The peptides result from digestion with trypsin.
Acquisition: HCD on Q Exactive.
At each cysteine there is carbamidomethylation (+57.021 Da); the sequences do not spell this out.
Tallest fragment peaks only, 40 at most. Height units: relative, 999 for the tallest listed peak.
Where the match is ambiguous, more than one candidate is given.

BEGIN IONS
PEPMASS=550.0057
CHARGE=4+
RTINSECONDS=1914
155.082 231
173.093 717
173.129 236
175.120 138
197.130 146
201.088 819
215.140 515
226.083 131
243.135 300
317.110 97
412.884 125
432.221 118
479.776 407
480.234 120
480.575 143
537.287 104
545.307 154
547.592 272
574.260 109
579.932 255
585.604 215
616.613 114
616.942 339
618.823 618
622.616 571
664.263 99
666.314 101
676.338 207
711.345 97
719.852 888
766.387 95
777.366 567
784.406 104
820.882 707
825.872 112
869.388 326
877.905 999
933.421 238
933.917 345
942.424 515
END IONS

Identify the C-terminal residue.
Arginine [R].

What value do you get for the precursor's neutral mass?
The expression (m/z − 1.00728) × 4 evaluates to 2195.994 Da.

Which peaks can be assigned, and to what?
- 173.093: a2+
- 175.120: y1+
- 201.088: b2+
- 215.140: int(EI-CO)
- 243.135: int(EI)
- 317.110: int(NSD)
- 412.884: y9+++
- 432.221: y3+
- 479.776: y7++
- 480.234: y11+++
- 537.287: y8++
- 545.307: y4+
- 547.592: y13+++
- 585.604: y14+++
- 618.823: y9++
- 666.314: y16+++
- 676.338: y10++
- 711.345: y11-NH3++
- 719.852: y11++
- 777.366: y12++
- 820.882: y13++
- 869.388: y14-NH3++
- 877.905: y14++
- 933.421: y15-H2O++
- 933.917: y15-NH3++
- 942.424: y15++

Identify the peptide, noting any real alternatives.
AEIENSDSDYDREKLQER
Reliability: 0.99

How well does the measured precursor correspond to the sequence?
Against the calculated m/z of 550.0055, the error is +0.3 ppm.